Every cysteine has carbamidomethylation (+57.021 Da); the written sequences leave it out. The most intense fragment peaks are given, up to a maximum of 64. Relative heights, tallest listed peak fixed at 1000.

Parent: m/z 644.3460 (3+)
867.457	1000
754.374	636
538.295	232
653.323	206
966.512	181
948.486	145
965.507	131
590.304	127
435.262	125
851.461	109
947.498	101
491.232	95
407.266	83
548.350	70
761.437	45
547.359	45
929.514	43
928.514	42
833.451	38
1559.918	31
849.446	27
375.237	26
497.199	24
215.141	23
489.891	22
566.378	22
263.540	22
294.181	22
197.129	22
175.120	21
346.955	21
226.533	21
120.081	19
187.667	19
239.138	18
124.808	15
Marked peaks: 175.120: y1+ +R | 375.237: y3+ +LS | 538.295: y4+ +Y | 653.323: y5+ +D | 754.374: y6+ +T | 867.457: y7+ +L | 966.512: y8+ +V | 851.461: b8+ | 965.507: b9+ +N | 849.446: y7-H2O+ | 435.262: b4-NH3+ | 547.359: b5-H2O+ | 548.350: b5-NH3+ | 833.451: b8-H2O+ | 947.498: b9-H2O+ | 948.486: b9-NH3+ | 197.129: internal LT-H2O | 215.141: internal LT
Candidates:
  QPLLLGDNNVLTDYLSR | 99%
Modifications: none; Formula: C85H139N23O28; Intensity explained: 82%; Bonds covered: 8 of 16; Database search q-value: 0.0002; Protein's organism: Trichoplusia ni; Measured neutral mass: 1930.016 Da

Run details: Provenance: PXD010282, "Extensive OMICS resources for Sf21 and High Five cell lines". Species in the dataset: Spodoptera frugiperda and Trichoplusia ni. Proteogenomic resource study building genome assemblies and gene predictions for the insect cell lines Sf21 (Spodoptera frugiperda) and High Five (Trichoplusia ni). Deep proteomes of each cell line were acquired to validate predicted genes; there is no experimental treatment. The sample: strain: High Five; material: cells; extract: tryptic peptides, high pH reversed-phase prefractionated; method: MaxQuant Andromeda peak list, HCD FTMS. The proteins were cleaved with trypsin. Peaks come from MaxQuant's processed lists, in which most multiply charged fragments are given as 1+.